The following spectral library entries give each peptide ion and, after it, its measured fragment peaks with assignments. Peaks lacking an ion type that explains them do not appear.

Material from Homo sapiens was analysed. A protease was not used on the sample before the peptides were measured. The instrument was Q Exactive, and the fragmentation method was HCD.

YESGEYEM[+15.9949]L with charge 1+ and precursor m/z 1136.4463
136.076	394 <Y immonium>,
187.071	128 <int(GE)>,
215.139	165 <y2-CH4SO>,
259.074	352 <int(EM[+15.9949]-H2O)>,
261.127	105 <y2-H2O>,
265.118	137 <a2>,
274.103	295 <int(ESG)>,
277.085	172 <int(EM[+15.9949])>,
279.137	1000 <y2>,
293.113	679 <b2>,
350.136	183 <int(GEY)>,
380.145	105 <b3>,
390.170	285 <y3-H2O>,
403.145	136 <int(ESGE)>,
408.180	387 <y3>,
409.174	97 <a4>,
419.156	158 <b4-H2O>,
437.166	364 <b4>,
440.149	640 <int(YEM[+15.9949])>,
479.176	115 <int(GEYE)>,
507.243	162 <y4-CH4SO>,
538.214	245 <a5>,
548.198	484 <b5-H2O>,
553.234	157 <y4-H2O>,
566.210	766 <b5>,
571.243	705 <y4>,
701.276	311 <a6>,
711.257	200 <b6-H2O>,
729.270	396 <b6>,
739.297	109 <y6-H2O>,
757.301	131 <y6>,
780.339	152 <y7-CH4SO>,
826.322	133 <y7-H2O>,
840.302	257 <b7-H2O>,
844.334	362 <y7>,
858.312	540 <b7>,
941.352	207 <b8-CH4SO>,
987.335	116 <b8-H2O>,
1005.344	217 <b8>,
1072.444	458 <precursor-CH4SO>,
1118.426	155 <precursor-H2O>
Confidence in the match: very strong

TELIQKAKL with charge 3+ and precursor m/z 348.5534
74.061	154 <a1>,
84.045	141 <E-H2O immonium>,
84.081	60 <K-NH3 immonium>,
86.097	1000 <L/I immonium>,
101.071	33 <Q immonium>,
102.055	66 <E immonium>,
132.102	158 <y1>,
203.103	124 <a2>,
213.087	20 <b2-H2O>,
215.139	82 <int(EL-CO)>,
231.097	60 <b2>,
243.133	37 <int(EL)>,
260.197	32 <y2>,
331.232	21 <y3>,
350.737	45 <y6²⁺>,
407.281	69 <y7²⁺>,
457.258	26 <b4>,
459.330	41 <y4>,
462.797	53 <y8-H2O²⁺>,
471.804	37 <y8²⁺>,
570.363	43 <y5-NH3>,
587.387	88 <y5>,
700.467	59 <y6>
Confidence in the match: very strong

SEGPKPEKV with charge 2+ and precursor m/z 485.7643
70.066	175 <P immonium>,
72.081	1000 <V immonium>,
84.045	162 <E-H2O immonium>,
84.081	857 <K-NH3 immonium>,
102.055	201 <E immonium>,
118.087	293 <y1>,
189.087	581 <a2>,
217.082	617 <b2>,
246.181	196 <y2>,
274.103	130 <b3>,
283.175	104 <int(GPK)>,
355.199	154 <int(KPE)>,
377.727	445 <y7²⁺>,
427.221	149 <b8²⁺>,
472.277	197 <y4>,
476.760	248 <precursor-H2O²⁺>,
477.251	317 <precursor-NH3²⁺>,
697.432	99 <y6>,
725.346	390 <b7>,
754.446	333 <y7>,
853.443	205 <b8>
Confidence in the match: very strong

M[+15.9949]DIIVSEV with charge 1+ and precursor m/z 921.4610
86.097	74 <L/I immonium>,
213.160	19 <int(IV)>,
217.082	38 <int(SE)>,
227.174	24 <int(II)>,
229.119	28 <y2-H2O>,
263.070	210 <b2>,
312.156	35 <b3-CH4SO>,
316.152	18 <y3-H2O>,
326.244	16 <int(IIV)>,
334.161	45 <y3>,
342.203	33 <int(DII)>,
348.158	141 <a3>,
376.154	1000 <b3>,
425.239	38 <b4-CH4SO>,
433.230	22 <y4>,
441.270	33 <int(DIIV)>,
461.243	167 <a4>,
471.231	20 <b4-H2O>,
489.238	528 <b4>,
524.308	51 <b5-CH4SO>,
546.312	40 <y5>,
560.311	106 <a5>,
570.296	20 <b5-H2O>,
588.306	219 <b5>,
657.328	28 <b6-H2O>,
675.338	38 <b6>,
786.368	20 <b7-H2O>,
804.382	22 <b7>
Confidence in the match: very strong

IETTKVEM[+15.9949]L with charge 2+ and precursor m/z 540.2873
84.045	22 <E-H2O immonium>,
84.081	43 <K-NH3 immonium>,
86.097	1000 <L/I immonium>,
102.055	59 <E immonium>,
132.102	131 <y1>,
201.123	85 <int(VE-CO)>,
215.139	486 <a2>,
229.118	75 <int(VE)>,
243.134	369 <b2>,
279.138	57 <y2>,
344.181	20 <b3>,
408.181	20 <y3>,
430.266	48 <int(TTKV)>,
460.237	21 <int(ETTK)>,
465.732	31 <b8-H2O²⁺>,
474.736	23 <b8²⁺>,
507.252	23 <y4>,
508.288	46 <precursor-CH4SO²⁺>,
531.281	46 <precursor-H2O²⁺>,
635.346	47 <y5>,
736.390	65 <y6>,
773.440	73 <y7-CH4SO>,
819.427	33 <y7-H2O>,
837.438	426 <y7>,
902.480	30 <y8-CH4SO>,
930.452	32 <b8-H2O>,
948.467	89 <b8>,
966.482	131 <y8>
Confidence in the match: very strong